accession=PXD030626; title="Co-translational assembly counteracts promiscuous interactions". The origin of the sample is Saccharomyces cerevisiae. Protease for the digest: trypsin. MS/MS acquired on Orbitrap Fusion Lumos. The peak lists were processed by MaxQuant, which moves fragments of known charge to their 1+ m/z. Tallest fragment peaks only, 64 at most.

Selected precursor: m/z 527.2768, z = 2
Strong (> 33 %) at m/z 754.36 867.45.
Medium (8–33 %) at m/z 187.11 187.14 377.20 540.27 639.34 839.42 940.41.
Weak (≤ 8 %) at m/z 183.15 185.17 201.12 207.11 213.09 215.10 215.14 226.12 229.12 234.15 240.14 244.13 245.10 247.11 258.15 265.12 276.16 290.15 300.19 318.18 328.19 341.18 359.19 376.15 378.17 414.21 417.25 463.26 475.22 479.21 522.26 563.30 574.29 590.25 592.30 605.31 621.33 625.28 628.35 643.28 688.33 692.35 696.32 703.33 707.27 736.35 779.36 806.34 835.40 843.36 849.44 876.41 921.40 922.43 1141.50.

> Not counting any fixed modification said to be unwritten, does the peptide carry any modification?
No.

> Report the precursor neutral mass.
The value is 1052.539 Da, the product of (m/z − 1.00728) and 2.

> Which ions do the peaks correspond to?
276.16: y2
377.20: y3
540.27: y4
639.34: y5
754.36: y6
867.45: y7
187.11: b2
300.19: b3
258.15: y2-H2O
359.19: y3-H2O
522.26: y4-H2O
736.35: y6-H2O
849.44: y7-H2O
201.12: int ID-CO
215.10: int DV
229.12: int ID
247.11: int YT-H2O
265.12: int YT
328.19: int VID
378.17: int DVY
479.21: int DVYT

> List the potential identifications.
- SVIDVYTEK - confident, 99%

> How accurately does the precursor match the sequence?
Computed m/z 527.2768, giving +0.1 ppm error.

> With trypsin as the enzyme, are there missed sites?
No site was missed.